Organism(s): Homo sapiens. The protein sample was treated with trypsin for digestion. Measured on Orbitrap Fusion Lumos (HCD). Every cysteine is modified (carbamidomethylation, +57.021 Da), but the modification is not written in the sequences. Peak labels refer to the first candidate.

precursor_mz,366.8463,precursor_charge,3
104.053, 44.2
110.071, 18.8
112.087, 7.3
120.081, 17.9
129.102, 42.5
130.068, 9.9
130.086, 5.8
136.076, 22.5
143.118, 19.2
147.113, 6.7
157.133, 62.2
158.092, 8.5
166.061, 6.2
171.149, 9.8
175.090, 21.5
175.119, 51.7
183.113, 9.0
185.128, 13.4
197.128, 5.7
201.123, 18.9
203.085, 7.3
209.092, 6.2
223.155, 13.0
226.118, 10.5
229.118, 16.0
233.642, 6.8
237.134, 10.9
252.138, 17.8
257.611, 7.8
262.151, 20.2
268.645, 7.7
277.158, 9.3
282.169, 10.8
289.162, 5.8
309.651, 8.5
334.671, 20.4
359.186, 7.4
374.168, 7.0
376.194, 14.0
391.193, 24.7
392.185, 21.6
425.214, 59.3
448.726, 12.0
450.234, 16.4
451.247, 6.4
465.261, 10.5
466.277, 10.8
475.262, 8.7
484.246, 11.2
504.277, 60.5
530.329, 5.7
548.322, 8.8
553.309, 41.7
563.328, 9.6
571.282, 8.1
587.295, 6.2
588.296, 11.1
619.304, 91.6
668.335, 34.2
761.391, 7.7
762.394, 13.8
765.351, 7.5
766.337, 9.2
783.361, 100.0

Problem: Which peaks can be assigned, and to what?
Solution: 175.119: y1 | 262.151: y2 | 425.214: y3 | 553.309: y4 | 277.158: y4^2 | 668.335: y5 | 334.671: y5^2 | 783.361: y6 | 392.185: y6^2 | 448.726: y7^2 | 484.246: y8^2 | 203.085: b2 | 158.092: y1-17 | 268.645: y4-17^2 | 765.351: y6-18 | 766.337: y6-17 | 175.090: a2 | 157.133: int(AI-28) | 185.128: int(AI) | 201.123: int(ID-28) | 229.118: int(ID) | 104.053: Imm-M | 112.087: Imm-R-17 | 136.076: Imm-Y

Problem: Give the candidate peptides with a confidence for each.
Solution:
- MAIDDKYSR - 0.99

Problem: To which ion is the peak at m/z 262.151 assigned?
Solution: The peak at m/z 262.151 is the ion y2, which here means the last 2 residues (SR), charge 1+.